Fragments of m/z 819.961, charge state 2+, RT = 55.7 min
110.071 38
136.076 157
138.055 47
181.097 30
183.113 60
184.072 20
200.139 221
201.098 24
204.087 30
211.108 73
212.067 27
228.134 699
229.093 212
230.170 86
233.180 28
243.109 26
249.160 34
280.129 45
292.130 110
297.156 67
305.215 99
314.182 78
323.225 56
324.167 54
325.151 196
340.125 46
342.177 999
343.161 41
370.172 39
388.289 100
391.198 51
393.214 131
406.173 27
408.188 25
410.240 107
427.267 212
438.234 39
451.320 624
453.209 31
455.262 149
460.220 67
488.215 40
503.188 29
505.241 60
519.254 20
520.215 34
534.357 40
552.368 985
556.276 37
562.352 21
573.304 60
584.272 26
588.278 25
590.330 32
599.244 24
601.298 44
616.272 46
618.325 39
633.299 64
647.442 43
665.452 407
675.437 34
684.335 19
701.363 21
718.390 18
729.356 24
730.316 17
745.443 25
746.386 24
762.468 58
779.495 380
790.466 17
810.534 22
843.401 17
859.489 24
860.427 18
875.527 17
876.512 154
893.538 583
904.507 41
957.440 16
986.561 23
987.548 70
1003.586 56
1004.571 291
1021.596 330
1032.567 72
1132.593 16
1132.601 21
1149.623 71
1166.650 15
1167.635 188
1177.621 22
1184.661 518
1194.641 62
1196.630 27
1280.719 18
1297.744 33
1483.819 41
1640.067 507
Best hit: LNNIYQNNLTK[+304.2071]
Confidence in the match: secure, 99%
Theoretical neutral mass: 1637.9062 Da
Share of listed intensity explained: 76%
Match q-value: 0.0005
From protein: Glutathione reductase (Gsr, P70619)
Position in protein: 52-62
Species: Rattus norvegicus
Neutral mass: 1637.907 Da
Order not shown by the fragments: L1-N2
Fragment annotation:
Y immonium	136.076
a2	200.139
NN-CO internal	201.098
b2-NH3	211.108
b2	228.134
NN internal	229.093
QN internal	243.109
YQ internal	292.130
tag ion	305.215
a3	314.182
b3-H2O	324.167
b3-NH3	325.151
b3	342.177
NIY internal	391.198
YQN internal	406.173
a4	427.267
b4-NH3	438.234
y1	451.320
b4	455.262
NNIY internal	505.241
NIYQ internal	519.254
YQNN internal	520.215
y2-H2O	534.357
y2	552.368
a5	590.330
b5-NH3	601.298
b5	618.325
y3-H2O	647.442
y3	665.452
a6	718.390
b6-NH3	729.356
b6	746.386
y4-NH3	762.468
y4	779.495
b7-NH3	843.401
b7	860.427
y5-H2O	875.527
y5-NH3	876.512
y5	893.538
b8-NH3	957.440
y6-H2O	1003.586
y6-NH3	1004.571
y6	1021.596
y7-H2O	1166.650
y7-NH3	1167.635
y7	1184.661
y8-NH3	1280.719
y8	1297.744

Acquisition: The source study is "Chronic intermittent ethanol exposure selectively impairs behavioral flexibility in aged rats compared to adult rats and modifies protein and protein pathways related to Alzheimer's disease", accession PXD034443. Sample origin: Rattus norvegicus. The sample: material: hippocampus; time: young adult (8 weeks old at start); tmt mix: ethanol gavage and water gavage rats; fraction: 2. Proteolysis: trypsin. MS used: Q Exactive HF.